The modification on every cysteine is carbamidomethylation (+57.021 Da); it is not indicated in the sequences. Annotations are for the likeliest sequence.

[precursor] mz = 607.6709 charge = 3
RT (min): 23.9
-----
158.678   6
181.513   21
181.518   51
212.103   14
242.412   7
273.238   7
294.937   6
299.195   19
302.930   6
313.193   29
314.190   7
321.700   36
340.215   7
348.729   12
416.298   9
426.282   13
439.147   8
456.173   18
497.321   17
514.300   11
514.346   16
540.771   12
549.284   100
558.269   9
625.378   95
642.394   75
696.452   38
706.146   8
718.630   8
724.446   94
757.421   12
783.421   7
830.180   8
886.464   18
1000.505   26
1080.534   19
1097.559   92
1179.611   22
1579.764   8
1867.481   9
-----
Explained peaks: 416.30: y3; 642.39: y5; 321.70: y5++; 757.42: y6; 886.46: y7; 1000.51: y8; 1097.56: y9; 549.28: y9++; 426.28: b4; 497.32: b5; 625.38: b6; 313.19: b6++; 724.45: b7; 1179.61: b11; 1080.53: y9-NH3; 540.77: y9-NH3++; 696.45: a7; 212.10: int. PN; 456.17: int. PNED
Best match: GRLVAQVPNEDPERLK (almost certain)
Mods: none; Elemental formula: C78H133N25O25; Theoretical neutral mass: 1819.9904 Da; Intensity explained: 75%; Cleavages seen: 9 of 15; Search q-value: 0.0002; Observed mass: 1819.991 Da

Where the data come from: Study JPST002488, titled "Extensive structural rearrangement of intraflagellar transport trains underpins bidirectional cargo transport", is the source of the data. Origin (species): Chlamydomonas reinhardtii. Deciliated cilia cross-linked in situ with 1 mM DSSO, acetone precipitated, reduced, alkylated, digested with trypsin/LysC, C18 desalted, fractionated by Superdex 30 size exclusion chromatography; Orbitrap Eclipse LC-MS with FAIMS at several compensation voltages. The sample: strain: CC-4422 (dhc1b-3, mt+); genotype: dhc1b-3 temperature-sensitive dynein-2 heavy chain mutant; material: cilia; treatment: 34 °C for 10 hours, in situ DSSO cross-linking; medium: Tris-acetate-phosphate (TAP); extract: DSSO cross-linked peptides, size exclusion chromatography fraction; fraction: SEC C4. Enzyme: trypsin. Spectra from Orbitrap Eclipse.